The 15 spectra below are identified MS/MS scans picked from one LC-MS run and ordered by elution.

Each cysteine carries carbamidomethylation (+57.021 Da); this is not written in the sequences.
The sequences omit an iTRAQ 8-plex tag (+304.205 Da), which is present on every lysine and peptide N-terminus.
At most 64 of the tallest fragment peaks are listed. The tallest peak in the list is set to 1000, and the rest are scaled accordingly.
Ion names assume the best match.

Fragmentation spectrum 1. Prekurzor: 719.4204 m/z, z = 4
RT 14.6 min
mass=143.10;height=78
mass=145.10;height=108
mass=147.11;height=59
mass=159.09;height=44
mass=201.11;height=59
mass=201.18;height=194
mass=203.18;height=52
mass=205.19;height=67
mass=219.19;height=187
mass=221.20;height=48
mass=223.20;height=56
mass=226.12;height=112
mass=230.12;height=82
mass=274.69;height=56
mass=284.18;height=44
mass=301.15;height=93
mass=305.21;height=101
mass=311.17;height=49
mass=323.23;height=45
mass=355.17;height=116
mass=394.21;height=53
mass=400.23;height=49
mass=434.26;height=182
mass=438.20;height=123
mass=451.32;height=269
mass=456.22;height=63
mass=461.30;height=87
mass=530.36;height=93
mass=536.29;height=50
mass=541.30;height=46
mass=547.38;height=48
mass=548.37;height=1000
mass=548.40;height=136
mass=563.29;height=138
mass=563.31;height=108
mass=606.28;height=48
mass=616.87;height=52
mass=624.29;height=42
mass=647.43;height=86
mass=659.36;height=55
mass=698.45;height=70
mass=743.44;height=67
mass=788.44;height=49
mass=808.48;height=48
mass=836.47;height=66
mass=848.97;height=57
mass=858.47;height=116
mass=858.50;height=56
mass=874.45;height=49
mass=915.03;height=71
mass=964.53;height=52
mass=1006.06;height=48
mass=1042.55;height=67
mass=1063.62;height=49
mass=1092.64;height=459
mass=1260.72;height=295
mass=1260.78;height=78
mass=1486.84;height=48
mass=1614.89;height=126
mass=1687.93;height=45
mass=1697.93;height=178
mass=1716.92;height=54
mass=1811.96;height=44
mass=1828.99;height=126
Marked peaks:
* 451.32 = y1
* 548.37 = y2
* 274.69 = y2++
* 647.43 = y3
* 1260.78 = y9
* 434.26 = b1
* 563.29 = b2
* 1092.64 = b4
* 1260.72 = b6
* 743.44 = b8++
* 1614.89 = b9
* 858.47 = b10++
* 1828.99 = b11
* 915.03 = b11++
* 530.36 = y2-H2O
* 1697.93 = b10-H2O
* 1811.96 = b11-NH3
* 1006.06 = b13-H2O++
* 226.12 = int(PQ)
* 301.15 = int(TQA)
* 394.21 = int(PAPQ)
* 624.29 = int(PAPQET)
* 698.45 = int(PKPA)
* 305.21 = whole tag
Proposed sequence: EEPKPAPQETLVTQAVPK
Confidence: 99%

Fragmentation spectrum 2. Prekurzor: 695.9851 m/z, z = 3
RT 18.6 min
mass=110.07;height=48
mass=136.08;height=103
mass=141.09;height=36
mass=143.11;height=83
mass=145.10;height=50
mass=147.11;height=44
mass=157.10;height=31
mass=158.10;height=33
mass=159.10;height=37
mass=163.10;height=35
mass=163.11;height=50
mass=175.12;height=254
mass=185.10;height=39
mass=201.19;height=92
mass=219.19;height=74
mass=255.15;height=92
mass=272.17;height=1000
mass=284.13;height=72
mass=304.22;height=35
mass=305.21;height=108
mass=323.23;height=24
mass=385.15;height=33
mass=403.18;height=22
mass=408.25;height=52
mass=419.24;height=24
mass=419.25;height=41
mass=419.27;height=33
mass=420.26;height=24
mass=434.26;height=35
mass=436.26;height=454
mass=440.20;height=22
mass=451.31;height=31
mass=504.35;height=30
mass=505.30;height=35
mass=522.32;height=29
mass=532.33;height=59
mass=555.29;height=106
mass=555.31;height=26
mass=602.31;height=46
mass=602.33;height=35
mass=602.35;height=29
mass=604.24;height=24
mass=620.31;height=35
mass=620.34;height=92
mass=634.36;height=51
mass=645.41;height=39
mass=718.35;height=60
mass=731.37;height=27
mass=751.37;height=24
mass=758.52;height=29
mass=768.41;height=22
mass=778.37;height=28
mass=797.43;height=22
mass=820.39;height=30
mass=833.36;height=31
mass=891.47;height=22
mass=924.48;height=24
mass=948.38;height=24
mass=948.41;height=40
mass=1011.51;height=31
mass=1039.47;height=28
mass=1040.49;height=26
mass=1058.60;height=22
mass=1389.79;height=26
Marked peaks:
* 175.12 = y1
* 272.17 = y2
* 555.29 = y5
* 718.35 = y6
* 948.41 = y8
* 436.26 = b1
* 620.34 = b3
* 751.37 = b4
* 1039.47 = b7
* 255.15 = y2-NH3
* 185.10 = y3-H2O++
* 602.33 = b3-H2O
* 820.39 = b5-H2O
* 408.25 = a1
* 505.30 = a2
* 604.24 = int(PSMSSN)
* 136.08 = imm Y
* 305.21 = whole tag
Proposed sequence: MPSMSSNVDDYPADPR
Confidence: 99%

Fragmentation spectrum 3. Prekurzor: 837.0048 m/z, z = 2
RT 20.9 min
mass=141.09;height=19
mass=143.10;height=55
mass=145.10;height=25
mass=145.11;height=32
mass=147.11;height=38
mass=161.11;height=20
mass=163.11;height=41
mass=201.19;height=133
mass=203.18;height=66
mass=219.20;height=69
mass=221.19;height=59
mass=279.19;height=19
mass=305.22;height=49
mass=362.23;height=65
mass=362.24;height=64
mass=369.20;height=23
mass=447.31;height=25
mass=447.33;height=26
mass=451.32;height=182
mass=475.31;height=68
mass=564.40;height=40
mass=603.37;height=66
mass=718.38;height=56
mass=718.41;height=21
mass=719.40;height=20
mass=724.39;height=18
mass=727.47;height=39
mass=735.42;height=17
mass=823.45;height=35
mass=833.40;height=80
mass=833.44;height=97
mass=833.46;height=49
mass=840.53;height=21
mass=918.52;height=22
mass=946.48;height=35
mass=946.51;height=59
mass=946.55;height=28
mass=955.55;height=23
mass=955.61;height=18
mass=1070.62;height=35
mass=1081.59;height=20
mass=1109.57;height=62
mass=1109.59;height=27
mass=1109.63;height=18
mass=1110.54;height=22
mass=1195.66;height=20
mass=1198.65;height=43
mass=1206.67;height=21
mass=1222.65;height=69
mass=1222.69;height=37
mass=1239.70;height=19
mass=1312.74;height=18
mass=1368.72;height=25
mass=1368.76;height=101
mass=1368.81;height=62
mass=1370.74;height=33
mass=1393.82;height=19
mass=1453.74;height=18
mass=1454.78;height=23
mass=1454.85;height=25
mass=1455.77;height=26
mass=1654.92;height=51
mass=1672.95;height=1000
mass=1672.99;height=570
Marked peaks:
* 451.32 = y1
* 564.40 = y2
* 727.47 = y3
* 1070.62 = y6
* 1198.65 = y7
* 362.23 = b1
* 475.31 = b2
* 603.37 = b3
* 718.41 = b4
* 833.44 = b5
* 946.51 = b6
* 1109.57 = b7
* 1222.65 = b8
* 918.52 = a6
Proposed sequence: GLQDDIYIK
Confidence: 99%

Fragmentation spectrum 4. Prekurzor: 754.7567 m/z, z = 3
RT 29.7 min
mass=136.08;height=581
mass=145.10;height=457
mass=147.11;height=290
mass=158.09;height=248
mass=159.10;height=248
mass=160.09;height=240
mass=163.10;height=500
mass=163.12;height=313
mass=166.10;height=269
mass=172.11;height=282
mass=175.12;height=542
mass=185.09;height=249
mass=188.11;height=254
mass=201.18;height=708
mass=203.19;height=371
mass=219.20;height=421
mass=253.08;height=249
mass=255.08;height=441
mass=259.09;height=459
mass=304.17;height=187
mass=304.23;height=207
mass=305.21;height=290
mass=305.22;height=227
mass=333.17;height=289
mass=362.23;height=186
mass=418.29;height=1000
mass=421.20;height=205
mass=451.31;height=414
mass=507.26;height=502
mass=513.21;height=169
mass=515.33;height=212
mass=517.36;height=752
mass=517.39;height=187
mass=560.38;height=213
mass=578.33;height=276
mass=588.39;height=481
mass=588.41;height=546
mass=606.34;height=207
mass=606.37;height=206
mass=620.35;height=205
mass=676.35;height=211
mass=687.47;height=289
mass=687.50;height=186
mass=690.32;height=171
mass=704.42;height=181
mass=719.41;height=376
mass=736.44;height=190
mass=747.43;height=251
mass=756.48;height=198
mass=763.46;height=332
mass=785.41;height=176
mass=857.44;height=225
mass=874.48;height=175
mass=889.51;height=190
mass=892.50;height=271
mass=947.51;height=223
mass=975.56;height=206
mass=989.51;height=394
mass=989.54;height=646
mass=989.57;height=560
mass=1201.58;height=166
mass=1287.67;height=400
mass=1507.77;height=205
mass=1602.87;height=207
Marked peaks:
* 175.12 = y1
* 515.33 = y4
* 763.46 = y6
* 892.50 = y7
* 989.54 = y8
* 1287.67 = y11
* 418.29 = b1
* 517.36 = b2
* 588.41 = b3
* 687.47 = b4
* 975.56 = b7
* 158.09 = y1-NH3
* 874.48 = y7-H2O
* 756.48 = b5-H2O
Proposed sequence: IVAVSNSPSNPETFQIVR
Confidence: 99%

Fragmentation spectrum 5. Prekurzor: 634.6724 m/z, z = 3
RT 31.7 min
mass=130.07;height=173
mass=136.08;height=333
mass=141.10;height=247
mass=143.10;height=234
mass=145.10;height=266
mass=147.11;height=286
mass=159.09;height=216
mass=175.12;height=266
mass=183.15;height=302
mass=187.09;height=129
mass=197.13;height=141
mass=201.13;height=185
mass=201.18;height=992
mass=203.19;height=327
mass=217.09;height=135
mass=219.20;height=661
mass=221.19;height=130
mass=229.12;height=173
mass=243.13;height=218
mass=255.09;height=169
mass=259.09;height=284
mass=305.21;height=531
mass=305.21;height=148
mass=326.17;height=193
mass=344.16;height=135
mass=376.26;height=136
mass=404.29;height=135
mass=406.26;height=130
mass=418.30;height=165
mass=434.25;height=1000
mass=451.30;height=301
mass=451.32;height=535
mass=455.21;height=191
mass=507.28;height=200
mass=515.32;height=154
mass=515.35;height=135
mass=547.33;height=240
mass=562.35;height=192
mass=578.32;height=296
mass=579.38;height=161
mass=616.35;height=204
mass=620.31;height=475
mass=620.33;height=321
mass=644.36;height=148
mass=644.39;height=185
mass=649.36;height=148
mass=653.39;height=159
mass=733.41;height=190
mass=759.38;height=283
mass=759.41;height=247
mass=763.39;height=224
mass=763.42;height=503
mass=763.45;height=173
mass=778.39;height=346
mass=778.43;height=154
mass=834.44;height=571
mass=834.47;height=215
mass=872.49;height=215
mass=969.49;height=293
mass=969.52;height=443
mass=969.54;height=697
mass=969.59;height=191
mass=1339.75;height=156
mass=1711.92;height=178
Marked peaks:
* 175.12 = y1
* 515.32 = y5
* 644.36 = y6
* 759.41 = y7
* 872.49 = y8
* 969.54 = y9
* 434.25 = b1
* 547.33 = b2
* 763.42 = b4
* 834.44 = b5
* 616.35 = b3-H2O
* 406.26 = a1
* 326.17 = int(PID)
* 305.21 = whole tag
Proposed sequence: EISEAVPIDEVAGIR
Confidence: 99%

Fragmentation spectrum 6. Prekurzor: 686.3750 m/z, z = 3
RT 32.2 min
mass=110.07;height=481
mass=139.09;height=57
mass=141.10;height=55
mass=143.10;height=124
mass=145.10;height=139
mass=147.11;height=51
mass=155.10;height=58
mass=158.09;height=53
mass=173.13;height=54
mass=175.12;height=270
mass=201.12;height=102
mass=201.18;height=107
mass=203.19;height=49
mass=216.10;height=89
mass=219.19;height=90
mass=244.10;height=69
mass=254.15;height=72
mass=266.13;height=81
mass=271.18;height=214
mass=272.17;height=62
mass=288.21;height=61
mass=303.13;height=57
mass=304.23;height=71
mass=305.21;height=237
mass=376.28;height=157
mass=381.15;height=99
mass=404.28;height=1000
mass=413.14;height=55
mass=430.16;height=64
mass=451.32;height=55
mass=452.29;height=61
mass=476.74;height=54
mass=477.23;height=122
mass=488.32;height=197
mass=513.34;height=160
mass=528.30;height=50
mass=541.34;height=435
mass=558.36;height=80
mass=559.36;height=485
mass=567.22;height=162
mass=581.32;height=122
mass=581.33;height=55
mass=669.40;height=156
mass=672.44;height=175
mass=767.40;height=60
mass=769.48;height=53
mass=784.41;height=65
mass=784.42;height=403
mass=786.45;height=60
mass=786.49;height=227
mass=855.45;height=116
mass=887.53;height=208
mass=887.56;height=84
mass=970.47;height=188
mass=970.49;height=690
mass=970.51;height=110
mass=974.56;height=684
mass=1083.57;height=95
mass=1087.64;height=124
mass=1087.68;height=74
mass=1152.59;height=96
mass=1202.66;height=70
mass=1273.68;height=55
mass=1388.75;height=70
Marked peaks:
* 175.12 = y1
* 288.21 = y2
* 488.32 = y4
* 559.36 = y5
* 672.44 = y6
* 786.49 = y7
* 887.53 = y8
* 974.56 = y9
* 1087.64 = y10
* 1202.66 = y11
* 1388.75 = y13
* 404.28 = b1
* 541.34 = b2
* 271.18 = b2++
* 669.40 = b3
* 784.42 = b4
* 855.45 = b5
* 970.49 = b6
* 1083.57 = b7
* 158.09 = y1-NH3
* 767.40 = b4-NH3
* 476.74 = b6-H2O++
* 477.23 = b6-NH3++
* 1152.59 = b8-H2O
* 376.28 = a1
* 513.34 = a2
* 173.13 = int(IS-CO)
* 201.12 = int(IS)
* 216.10 = int(TN)
* 266.13 = int(HQ)
* 303.13 = int(STN)
* 381.15 = int(HQD)
* 430.16 = int(QDAD)
* 110.07 = imm H
* 305.21 = whole tag
Proposed sequence: VHQDADISTNLASLLR
Confidence: 99%

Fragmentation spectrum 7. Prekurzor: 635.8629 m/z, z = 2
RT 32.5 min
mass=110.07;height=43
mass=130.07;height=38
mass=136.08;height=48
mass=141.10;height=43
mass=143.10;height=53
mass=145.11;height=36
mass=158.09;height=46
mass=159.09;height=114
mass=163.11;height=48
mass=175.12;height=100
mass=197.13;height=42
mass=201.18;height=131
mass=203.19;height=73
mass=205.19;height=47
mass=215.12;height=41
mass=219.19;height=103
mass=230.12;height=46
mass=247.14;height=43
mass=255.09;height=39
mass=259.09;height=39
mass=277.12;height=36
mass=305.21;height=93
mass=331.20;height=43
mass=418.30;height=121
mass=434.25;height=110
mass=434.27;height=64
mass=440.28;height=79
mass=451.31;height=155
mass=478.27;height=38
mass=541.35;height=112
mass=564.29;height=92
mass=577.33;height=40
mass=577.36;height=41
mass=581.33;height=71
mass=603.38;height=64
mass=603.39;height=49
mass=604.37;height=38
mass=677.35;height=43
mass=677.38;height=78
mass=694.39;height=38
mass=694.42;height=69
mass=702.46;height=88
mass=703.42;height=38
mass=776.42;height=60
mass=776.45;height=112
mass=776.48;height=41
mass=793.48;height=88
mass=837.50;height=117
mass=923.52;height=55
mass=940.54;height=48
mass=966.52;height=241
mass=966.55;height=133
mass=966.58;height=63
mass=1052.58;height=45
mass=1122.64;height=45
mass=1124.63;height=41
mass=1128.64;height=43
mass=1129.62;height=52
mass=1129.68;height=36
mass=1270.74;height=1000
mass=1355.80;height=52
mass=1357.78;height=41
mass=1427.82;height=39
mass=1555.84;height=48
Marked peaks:
* 175.12 = y1
* 478.27 = y4
* 837.50 = y7
* 581.33 = b2
* 694.42 = b3
* 793.48 = b4
* 940.54 = b5
* 158.09 = y1-NH3
* 215.12 = y2-NH3
* 1270.74 = prec
* 305.21 = whole tag
Proposed sequence: EFIVFVGR
Confidence: 90%

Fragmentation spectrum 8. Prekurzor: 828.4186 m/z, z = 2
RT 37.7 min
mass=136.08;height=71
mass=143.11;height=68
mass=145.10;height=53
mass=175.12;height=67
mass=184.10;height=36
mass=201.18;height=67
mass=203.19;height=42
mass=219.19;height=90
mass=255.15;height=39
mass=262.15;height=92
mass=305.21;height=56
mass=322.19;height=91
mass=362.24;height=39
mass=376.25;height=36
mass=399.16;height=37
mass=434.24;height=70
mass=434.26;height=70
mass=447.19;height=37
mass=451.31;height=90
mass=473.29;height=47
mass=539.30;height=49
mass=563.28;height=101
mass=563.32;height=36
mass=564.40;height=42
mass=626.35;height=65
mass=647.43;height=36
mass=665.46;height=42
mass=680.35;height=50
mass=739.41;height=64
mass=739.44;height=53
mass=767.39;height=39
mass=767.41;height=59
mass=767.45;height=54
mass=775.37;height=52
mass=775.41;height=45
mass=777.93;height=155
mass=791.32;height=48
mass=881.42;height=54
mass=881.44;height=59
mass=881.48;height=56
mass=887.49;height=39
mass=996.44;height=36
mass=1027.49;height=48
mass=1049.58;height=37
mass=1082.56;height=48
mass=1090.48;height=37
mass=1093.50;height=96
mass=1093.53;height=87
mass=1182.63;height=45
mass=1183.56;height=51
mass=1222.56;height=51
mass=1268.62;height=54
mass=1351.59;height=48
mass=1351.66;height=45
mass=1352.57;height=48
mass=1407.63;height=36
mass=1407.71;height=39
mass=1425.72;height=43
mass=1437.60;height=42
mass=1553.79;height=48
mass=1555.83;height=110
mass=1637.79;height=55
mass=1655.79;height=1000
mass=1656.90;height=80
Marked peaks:
* 175.12 = y1
* 322.19 = y2
* 881.44 = y6
* 996.44 = y7
* 1093.53 = y8
* 1222.56 = y9
* 434.26 = b1
* 775.37 = b4
Proposed sequence: EEPDWMLEFR
Confidence: 90%

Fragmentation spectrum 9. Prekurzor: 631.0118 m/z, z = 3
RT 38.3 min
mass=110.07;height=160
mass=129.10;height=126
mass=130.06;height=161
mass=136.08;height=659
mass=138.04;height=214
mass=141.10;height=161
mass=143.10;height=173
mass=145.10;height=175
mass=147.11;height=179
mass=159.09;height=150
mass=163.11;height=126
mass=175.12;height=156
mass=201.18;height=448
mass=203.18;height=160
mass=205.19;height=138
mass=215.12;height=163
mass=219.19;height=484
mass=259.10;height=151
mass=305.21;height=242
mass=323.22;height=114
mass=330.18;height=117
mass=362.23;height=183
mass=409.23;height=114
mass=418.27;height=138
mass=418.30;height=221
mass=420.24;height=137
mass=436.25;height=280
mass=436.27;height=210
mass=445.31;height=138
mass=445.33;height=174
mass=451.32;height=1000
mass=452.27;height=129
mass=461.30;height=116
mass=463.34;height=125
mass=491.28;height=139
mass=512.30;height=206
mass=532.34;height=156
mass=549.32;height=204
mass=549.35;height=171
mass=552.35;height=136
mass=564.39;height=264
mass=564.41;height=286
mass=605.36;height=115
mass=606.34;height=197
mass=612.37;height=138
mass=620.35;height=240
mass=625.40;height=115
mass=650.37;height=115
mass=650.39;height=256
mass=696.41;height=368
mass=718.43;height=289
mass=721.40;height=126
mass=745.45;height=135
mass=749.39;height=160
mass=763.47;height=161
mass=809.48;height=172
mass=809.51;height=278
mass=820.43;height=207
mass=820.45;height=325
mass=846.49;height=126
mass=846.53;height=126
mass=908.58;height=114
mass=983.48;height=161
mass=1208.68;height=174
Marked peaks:
* 175.12 = y1
* 512.30 = y4
* 696.41 = y6
* 809.51 = y7
* 908.58 = y8
* 418.30 = b1
* 620.35 = b3
* 749.39 = b4
* 820.43 = b5
* 983.48 = b6
* 721.40 = a4
* 110.07 = imm H
* 305.21 = whole tag
Proposed sequence: LSDEAYVIALSHIR
Confidence: 99%

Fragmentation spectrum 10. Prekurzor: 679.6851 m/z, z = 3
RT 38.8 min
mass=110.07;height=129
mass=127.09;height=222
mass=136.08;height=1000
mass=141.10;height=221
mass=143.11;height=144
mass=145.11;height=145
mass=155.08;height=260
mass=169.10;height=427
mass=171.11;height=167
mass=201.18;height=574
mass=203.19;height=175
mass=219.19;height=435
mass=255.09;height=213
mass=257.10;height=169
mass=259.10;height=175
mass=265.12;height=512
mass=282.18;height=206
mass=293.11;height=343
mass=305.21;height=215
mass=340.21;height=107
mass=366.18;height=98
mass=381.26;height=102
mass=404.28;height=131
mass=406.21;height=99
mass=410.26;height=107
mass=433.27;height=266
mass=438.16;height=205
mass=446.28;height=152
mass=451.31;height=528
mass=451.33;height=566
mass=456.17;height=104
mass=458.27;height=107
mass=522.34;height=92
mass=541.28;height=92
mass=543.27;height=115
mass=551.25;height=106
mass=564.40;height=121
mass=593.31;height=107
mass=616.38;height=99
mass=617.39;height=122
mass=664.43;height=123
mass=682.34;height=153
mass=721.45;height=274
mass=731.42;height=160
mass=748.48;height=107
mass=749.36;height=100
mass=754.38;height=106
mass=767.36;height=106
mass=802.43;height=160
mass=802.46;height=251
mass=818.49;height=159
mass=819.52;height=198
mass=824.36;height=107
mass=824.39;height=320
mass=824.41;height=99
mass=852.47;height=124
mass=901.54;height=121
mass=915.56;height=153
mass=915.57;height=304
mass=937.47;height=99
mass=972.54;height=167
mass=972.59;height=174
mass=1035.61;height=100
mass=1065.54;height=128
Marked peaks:
* 446.28 = y4
* 616.38 = y6
* 731.42 = y7
* 802.43 = y8
* 972.54 = y10
* 433.27 = b1
* 593.31 = b2
* 767.36 = b4
* 824.39 = b5
* 937.47 = b6
* 1065.54 = b7
* 749.36 = b4-H2O
* 305.21 = whole tag
Proposed sequence: QCSSGLQAVADVAASIR
Confidence: 90%

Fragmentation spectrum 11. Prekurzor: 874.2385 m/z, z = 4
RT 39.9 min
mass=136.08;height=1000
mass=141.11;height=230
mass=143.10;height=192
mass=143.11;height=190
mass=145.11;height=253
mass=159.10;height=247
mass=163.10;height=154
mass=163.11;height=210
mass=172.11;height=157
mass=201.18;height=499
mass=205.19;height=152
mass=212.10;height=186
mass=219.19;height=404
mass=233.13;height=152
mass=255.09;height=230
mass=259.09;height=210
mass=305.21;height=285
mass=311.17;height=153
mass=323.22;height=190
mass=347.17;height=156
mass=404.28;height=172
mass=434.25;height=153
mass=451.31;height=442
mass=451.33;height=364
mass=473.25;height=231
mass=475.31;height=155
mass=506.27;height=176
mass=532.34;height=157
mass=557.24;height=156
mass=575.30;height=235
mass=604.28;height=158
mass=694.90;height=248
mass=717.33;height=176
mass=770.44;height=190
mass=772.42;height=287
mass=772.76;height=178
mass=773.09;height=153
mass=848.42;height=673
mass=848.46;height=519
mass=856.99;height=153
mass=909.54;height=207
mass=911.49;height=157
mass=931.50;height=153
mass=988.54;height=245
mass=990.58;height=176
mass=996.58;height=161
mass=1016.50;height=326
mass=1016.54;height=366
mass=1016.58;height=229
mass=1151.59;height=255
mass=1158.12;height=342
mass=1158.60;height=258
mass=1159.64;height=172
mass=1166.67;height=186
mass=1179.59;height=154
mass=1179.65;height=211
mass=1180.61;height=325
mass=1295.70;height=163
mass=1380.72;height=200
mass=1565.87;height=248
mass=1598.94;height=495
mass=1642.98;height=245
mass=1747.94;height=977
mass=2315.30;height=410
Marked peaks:
* 451.31 = y1
* 694.90 = y7++
* 1598.94 = y9
* 856.99 = y10++
* 2315.30 = y16
* 1158.12 = y16++
* 772.42 = y16+++
* 475.31 = b2
* 532.34 = b3
* 848.46 = b7
* 1016.54 = b9
* 1179.59 = b10
* 988.54 = a9
* 1151.59 = a10
* 212.10 = int(PGG)
* 136.08 = imm Y
* 305.21 = whole tag
Proposed sequence: GLGGSGDPAYPGGPFFNPLGFGKDEK
Confidence: 90%

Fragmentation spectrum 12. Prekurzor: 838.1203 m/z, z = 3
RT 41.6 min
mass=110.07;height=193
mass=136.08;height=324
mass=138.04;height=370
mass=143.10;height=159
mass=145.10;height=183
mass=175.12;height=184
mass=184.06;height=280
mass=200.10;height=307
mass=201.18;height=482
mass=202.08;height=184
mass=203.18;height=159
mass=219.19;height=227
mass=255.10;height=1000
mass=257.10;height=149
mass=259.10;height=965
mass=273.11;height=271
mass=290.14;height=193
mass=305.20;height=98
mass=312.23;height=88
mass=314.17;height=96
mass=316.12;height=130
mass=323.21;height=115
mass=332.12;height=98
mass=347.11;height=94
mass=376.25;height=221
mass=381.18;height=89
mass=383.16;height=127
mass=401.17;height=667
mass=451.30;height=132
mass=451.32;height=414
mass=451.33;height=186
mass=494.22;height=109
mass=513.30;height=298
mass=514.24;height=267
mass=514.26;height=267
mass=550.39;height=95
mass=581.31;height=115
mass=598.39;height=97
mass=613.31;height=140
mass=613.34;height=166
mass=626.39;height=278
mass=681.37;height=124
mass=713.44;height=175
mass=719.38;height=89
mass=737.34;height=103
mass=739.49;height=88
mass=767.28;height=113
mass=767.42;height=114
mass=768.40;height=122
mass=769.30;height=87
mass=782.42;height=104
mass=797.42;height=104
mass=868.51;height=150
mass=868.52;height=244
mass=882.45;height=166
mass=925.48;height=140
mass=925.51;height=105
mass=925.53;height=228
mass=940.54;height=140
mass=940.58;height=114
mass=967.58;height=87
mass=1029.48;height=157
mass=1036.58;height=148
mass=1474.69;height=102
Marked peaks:
* 175.12 = y1
* 581.31 = y5
* 767.42 = y7
* 1029.48 = y9
* 1474.69 = y14
* 376.25 = b1
* 513.30 = b2
* 626.39 = b3
* 739.49 = b4
* 868.52 = b5
* 967.58 = b6
* 598.39 = a3
* 110.07 = imm H
* 136.08 = imm Y
Proposed sequence: AHILEVASGSDVFDSVATYAR
Confidence: 99%

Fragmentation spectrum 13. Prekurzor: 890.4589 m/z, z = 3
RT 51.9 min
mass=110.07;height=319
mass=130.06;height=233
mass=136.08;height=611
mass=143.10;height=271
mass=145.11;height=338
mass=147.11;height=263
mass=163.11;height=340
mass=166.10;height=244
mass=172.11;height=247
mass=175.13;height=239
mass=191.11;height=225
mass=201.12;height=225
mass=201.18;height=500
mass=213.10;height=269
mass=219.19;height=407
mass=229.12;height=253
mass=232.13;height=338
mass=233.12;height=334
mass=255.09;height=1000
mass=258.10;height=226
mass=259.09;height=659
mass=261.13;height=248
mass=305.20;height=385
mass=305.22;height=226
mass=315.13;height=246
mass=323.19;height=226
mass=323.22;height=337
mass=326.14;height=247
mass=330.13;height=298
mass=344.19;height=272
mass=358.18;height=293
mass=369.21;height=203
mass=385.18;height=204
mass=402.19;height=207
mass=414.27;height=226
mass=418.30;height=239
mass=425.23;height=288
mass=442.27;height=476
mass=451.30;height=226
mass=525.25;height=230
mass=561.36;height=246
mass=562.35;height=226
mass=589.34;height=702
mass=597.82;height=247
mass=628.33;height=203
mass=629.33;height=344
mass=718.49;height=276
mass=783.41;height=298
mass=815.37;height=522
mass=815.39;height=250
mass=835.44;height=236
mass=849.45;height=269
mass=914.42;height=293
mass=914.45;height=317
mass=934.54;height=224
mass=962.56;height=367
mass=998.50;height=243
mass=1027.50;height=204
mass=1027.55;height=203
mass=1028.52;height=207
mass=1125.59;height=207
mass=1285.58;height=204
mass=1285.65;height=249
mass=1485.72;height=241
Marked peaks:
* 815.37 = y6
* 914.45 = y7
* 1285.58 = y10
* 442.27 = b1
* 589.34 = b2
* 849.45 = b4
* 425.23 = b4++
* 962.56 = b5
* 1125.59 = b6
* 1285.65 = b7
* 414.27 = a1
* 561.36 = a2
* 934.54 = a5
* 110.07 = imm H
Proposed sequence: HFPYIYCVEELVYQGEYR
Confidence: 99%

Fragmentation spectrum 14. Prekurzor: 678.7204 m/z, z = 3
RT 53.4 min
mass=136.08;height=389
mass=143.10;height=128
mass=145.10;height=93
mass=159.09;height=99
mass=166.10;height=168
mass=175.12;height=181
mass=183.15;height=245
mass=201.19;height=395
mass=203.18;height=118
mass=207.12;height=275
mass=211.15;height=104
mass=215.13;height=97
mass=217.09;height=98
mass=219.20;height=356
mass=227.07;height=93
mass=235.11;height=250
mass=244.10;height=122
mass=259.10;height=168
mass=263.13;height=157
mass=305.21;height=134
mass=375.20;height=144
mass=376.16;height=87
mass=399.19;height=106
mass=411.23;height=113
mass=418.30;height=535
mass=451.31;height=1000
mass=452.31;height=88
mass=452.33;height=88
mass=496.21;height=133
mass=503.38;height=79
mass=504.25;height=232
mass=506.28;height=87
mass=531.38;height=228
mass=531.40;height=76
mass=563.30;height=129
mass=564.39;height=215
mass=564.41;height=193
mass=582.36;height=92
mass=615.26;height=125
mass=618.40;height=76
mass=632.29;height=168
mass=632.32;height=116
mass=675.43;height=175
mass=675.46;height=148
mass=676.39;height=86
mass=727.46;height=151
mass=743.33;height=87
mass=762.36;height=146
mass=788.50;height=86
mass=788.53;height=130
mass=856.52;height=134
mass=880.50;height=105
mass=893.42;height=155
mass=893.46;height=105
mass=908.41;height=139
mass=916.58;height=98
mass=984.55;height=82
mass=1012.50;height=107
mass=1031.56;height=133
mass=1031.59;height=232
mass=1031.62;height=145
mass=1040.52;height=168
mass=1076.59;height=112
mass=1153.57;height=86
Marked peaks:
* 451.31 = y1
* 564.41 = y2
* 727.46 = y3
* 856.52 = y4
* 418.30 = b1
* 531.38 = b2
* 618.40 = b3
* 675.43 = b4
* 788.50 = b5
* 916.58 = b6
* 1031.59 = b7
* 503.38 = a2
Proposed sequence: LLSGLQDFEYLK
Confidence: 99%

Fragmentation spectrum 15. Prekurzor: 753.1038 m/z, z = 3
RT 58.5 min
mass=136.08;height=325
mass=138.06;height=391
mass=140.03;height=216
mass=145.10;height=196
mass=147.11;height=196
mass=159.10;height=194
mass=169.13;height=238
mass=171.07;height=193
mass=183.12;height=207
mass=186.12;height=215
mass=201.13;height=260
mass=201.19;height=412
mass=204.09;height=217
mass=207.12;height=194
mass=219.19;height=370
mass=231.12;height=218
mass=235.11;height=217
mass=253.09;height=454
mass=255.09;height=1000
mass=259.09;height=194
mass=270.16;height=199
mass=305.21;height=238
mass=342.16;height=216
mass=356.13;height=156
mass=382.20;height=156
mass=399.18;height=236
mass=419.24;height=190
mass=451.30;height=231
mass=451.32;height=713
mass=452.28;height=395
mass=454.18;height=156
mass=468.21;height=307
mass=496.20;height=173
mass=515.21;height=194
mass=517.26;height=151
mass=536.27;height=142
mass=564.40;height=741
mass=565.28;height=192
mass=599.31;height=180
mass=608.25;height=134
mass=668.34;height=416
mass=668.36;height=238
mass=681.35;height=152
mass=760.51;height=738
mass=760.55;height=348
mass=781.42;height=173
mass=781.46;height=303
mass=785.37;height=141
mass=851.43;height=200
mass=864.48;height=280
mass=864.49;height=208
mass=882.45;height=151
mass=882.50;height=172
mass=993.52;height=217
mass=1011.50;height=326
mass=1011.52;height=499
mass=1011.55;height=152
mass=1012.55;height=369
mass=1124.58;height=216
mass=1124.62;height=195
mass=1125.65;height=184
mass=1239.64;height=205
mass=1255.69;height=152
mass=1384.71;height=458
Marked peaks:
* 451.32 = y1
* 564.40 = y2
* 760.51 = y4
* 452.28 = b1
* 668.36 = b3
* 781.46 = b4
* 882.50 = b5
* 1011.52 = b6
* 1124.62 = b7
* 1255.69 = b8
* 1384.71 = b9
* 864.48 = b5-H2O
* 993.52 = b6-H2O
* 305.21 = whole tag
Proposed sequence: FSELTEIMEIPVLK
Confidence: 99%

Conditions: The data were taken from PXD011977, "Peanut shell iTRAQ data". Source species: Arachis hypogaea. Experimental condition: run type: fraction series; material: shell; extract: high-pH reversed-phase peptide fraction; itraq channels: mixed treatment conditions. Cleaved with trypsin. Spectra from TripleTOF 5600.